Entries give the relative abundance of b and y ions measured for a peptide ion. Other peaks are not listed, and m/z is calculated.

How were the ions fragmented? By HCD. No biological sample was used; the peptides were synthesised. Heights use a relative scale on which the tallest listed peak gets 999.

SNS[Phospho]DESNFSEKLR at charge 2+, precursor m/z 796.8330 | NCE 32
175.119[390] "y1"
202.082[310] "b2"
288.203[280] "y2"
416.298[370] "y3"
490.762[120] "y8++"
545.341[160] "y4"
555.283[160] "y9++"
612.796[180] "y10++"
632.373[619] "y5"
893.484[529] "y7"
980.516[999] "y8"
1109.559[460] "y9"
1224.585[300] "y10"

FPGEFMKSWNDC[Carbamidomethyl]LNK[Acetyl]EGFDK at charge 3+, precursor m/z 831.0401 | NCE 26
147.113[182] "y1"
245.128[197] "b2"
262.140[106] "y2"
409.208[45] "y3"
431.193[182] "b4"
466.230[272] "y4"
595.272[257] "y5"
634.285[45] "y10++"
670.292[227] "b11++"
765.378[257] "y6"
837.396[76] "b7"
879.421[590] "y7"
891.909[182] "y14++"
957.430[272] "y15++"
992.505[242] "y8"
1030.964[303] "y16++"
1095.485[136] "y17++"
1115.490[136] "b18++"
1123.996[999] "y18++"
1152.535[227] "y9"
1172.522[333] "y19++"
1173.004[257] "b19++"
1267.562[166] "y10"
1381.605[61] "y11"

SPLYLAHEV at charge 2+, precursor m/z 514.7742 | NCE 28
118.086[20] "y1"
185.092[519] "b2"
247.129[30] "y2"
298.176[370] "b3"
366.190[10] "y6++"
384.188[370] "y3"
391.713[90] "b7++"
422.732[40] "y7++"
455.225[320] "y4"
456.235[180] "b8++"
461.239[140] "b4"
471.258[689] "y8++"
568.309[509] "y5"
574.324[50] "b5"
645.361[50] "b6"
731.372[999] "y6"
782.420[50] "b7"
844.456[599] "y7"
911.462[10] "b8"
941.509[40] "y8"

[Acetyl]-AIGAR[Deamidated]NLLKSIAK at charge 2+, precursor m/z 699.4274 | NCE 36
147.113[280] "y1"
218.150[420] "y2"
227.139[450] "b2"
284.160[999] "b3"
331.234[80] "y3"
355.198[220] "b4"
418.266[360] "y4"
443.790[70] "y8++"
522.332[20] "y9++"
546.361[280] "y5"
557.851[20] "y10++"
586.362[80] "y11++"
626.326[50] "b6"
642.904[40] "y12++"
659.445[260] "y6"
739.410[130] "b7"
772.529[150] "y7"
886.572[549] "y8"
1043.657[60] "y9"
1067.621[40] "b10"
1114.694[10] "y10"
1171.716[120] "y11"

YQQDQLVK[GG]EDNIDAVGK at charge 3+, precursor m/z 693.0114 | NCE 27
147.113[110] "y1"
204.134[849] "y2"
292.129[909] "b2"
303.203[270] "y3"
374.240[290] "y4"
420.188[140] "b3"
489.267[470] "y5"
535.215[110] "b4"
601.804[849] "y10++"
651.338[310] "y11++"
663.273[240] "b5"
681.320[90] "b10++"
707.880[130] "y12++"
716.394[340] "y7"
771.910[90] "y13++"
776.357[330] "b6"
829.423[210] "y14++"
831.421[649] "y8"
875.426[270] "b7"
893.453[360] "y15++"
957.482[50] "y16++"
960.463[999] "y9"
1202.601[739] "y10"
1301.670[180] "y11"
1414.754[70] "y12"

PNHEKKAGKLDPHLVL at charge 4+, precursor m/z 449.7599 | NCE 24
132.102[210] "y1"
212.103[20] "b2"
231.170[100] "y2"
303.653[20] "b5++"
367.701[20] "b6++"
368.549[10] "b10+++"
406.891[200] "b11+++"
440.278[40] "y12+++"
478.204[40] "b4"
484.928[679] "b13+++"
495.778[20] "b9++"
522.623[999] "b14+++"
528.979[30] "y14+++"
555.646[350] "b15+++"
566.993[30] "y15+++"
578.366[50] "y5"
609.833[120] "b11++"
726.889[70] "b13++"

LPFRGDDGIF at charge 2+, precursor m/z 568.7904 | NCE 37
166.086[619] "y1"
211.144[20] "b2"
279.170[40] "y2"
514.314[30] "b4"
686.362[80] "b6"
779.368[20] "y7"
801.389[300] "b7"
858.410[999] "b8"
926.437[110] "y8"
971.495[140] "b9"
1023.489[140] "y9"

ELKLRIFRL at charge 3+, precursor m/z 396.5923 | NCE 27
132.102[54] "y1"
243.134[40] "b2"
288.203[13] "y2"
352.732[310] "y5++"
409.274[688] "y6++"
435.271[94] "y3"
473.321[999] "y7++"
528.837[148] "b8++"
529.863[229] "y8++"
548.355[81] "y4"

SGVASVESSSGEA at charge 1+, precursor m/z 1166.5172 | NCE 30
219.098[107] "y2"
244.129[999] "b3"
276.119[143] "y3"
315.166[839] "b4"
363.151[214] "y4"
402.198[928] "b5"
450.183[250] "y5"
501.267[500] "b6"
537.215[410] "y6"
630.309[606] "b7"
666.258[482] "y7"
717.341[339] "b8"
1077.469[161] "b12"

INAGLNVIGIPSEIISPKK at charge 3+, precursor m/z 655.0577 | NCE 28
147.113[50] "y1"
228.134[370] "b2"
299.171[90] "b3"
356.193[90] "b4"
372.261[70] "y3"
459.293[130] "y4"
469.277[20] "b5"
499.798[799] "y9++"
572.377[80] "y5"
583.320[70] "b6"
584.850[60] "y11++"
641.392[130] "y12++"
682.388[170] "b7"
685.461[60] "y6"
690.927[40] "y13++"
747.948[150] "y14++"
795.472[30] "b8"
804.490[60] "y15++"
814.503[70] "y7"
833.001[180] "y16++"
852.494[230] "b9"
868.519[380] "y17++"
901.535[100] "y8"
925.541[260] "y18++"
965.578[50] "b10"
998.588[999] "y9"
1111.672[50] "y10"
1168.694[340] "y11"
1281.778[130] "y12"

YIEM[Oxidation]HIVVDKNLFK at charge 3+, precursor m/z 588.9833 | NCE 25
147.113[60] "y1"
277.155[200] "b2"
294.181[30] "y2"
325.205[20] "y5++"
402.191[40] "b6++"
406.197[20] "b3"
432.253[30] "y7++"
451.726[40] "b7++"
481.787[40] "y8++"
521.308[20] "y4"
538.329[10] "y9++"
606.859[100] "y10++"
649.403[40] "y5"
680.376[120] "y11++"
690.292[40] "b5"
736.384[200] "b12++"
744.898[999] "y12++"
764.430[70] "y6"
801.440[250] "y13++"
803.376[50] "b6"
809.919[20] "b13++"
863.499[110] "y7"
902.444[20] "b7"
962.567[90] "y8"
1075.651[20] "y9"

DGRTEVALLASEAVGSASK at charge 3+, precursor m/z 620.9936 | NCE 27
147.113[50] "y1"
234.145[40] "y2"
274.656[10] "y6++"
305.182[50] "y3"
365.180[130] "b7++"
392.214[90] "y4"
418.211[30] "y9++"
421.722[330] "b8++"
449.235[350] "y5"
478.264[400] "b9++"
510.272[40] "y11++"
513.783[200] "b10++"
548.304[370] "y6"
557.299[70] "b11++"
559.247[30] "b5"
619.341[430] "y7"
621.820[40] "b12++"
657.338[80] "b13++"
658.315[90] "b6"
729.353[440] "b7"
735.383[10] "b15++"
748.384[240] "y8"
835.416[679] "y9"
842.437[999] "b8"
906.453[599] "y10"
955.521[230] "b9"
1019.537[160] "y11"
1026.558[130] "b10"
1113.590[30] "b11"
1132.621[10] "y12"
1242.632[10] "b12"
1313.670[20] "b13"

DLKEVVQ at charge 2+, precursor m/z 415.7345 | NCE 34
147.076[999] "y1"
229.118[120] "b2"
246.145[110] "y2"
357.213[280] "b3"
358.221[40] "y6++"
486.256[340] "b4"
585.324[420] "b5"
602.351[130] "y5"
684.393[50] "b6"